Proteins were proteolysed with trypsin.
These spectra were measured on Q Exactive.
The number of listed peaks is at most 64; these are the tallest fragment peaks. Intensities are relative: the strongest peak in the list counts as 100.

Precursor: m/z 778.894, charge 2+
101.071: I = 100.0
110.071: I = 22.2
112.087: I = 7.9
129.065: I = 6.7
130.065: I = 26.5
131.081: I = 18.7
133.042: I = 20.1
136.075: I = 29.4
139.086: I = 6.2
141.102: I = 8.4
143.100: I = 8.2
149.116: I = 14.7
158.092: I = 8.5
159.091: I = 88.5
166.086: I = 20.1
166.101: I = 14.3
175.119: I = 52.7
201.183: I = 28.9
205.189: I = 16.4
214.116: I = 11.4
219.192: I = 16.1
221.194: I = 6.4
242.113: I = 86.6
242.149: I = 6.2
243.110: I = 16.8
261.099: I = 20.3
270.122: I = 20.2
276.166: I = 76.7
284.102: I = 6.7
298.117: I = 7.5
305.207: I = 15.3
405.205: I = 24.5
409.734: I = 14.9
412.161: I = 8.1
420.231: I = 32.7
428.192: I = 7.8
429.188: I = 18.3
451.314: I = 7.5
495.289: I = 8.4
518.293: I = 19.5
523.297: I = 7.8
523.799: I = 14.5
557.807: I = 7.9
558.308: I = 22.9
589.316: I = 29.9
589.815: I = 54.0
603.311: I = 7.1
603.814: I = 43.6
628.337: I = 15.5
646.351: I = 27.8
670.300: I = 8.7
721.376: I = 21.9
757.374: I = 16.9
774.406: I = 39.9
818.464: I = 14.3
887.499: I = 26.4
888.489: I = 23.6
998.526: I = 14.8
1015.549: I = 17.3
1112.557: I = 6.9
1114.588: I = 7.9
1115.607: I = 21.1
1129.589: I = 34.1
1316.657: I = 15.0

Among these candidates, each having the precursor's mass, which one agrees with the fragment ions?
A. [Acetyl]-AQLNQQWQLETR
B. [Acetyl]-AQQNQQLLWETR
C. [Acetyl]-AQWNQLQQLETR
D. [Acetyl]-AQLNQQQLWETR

The peptide is [Acetyl]-AQWNQLQQLETR (C). Matched b and y fragment ions: 6 for A, 4 for B, 12 for C and 4 for D.

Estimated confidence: secure, 99%
Identified fragments:
m/z 101.071: imm Q
m/z 159.091: imm W
m/z 242.113: b2
m/z 276.166: y2
m/z 175.119: y1
m/z 774.406: y6
m/z 1129.589: y9
m/z 646.351: y5
m/z 887.499: y7
m/z 405.205: y3
m/z 518.293: y4
m/z 429.188: int QWN
m/z 1015.549: y8
m/z 757.374: y6-NH3
m/z 243.110: int NQ
m/z 628.337: y5-H2O
m/z 998.526: y8-NH3
m/z 214.116: a2
m/z 670.300: b5
m/z 158.092: y1-NH3
m/z 112.087: imm R-NH3
m/z 428.192: b3
m/z 1112.557: y9-NH3
m/z 242.149: int QL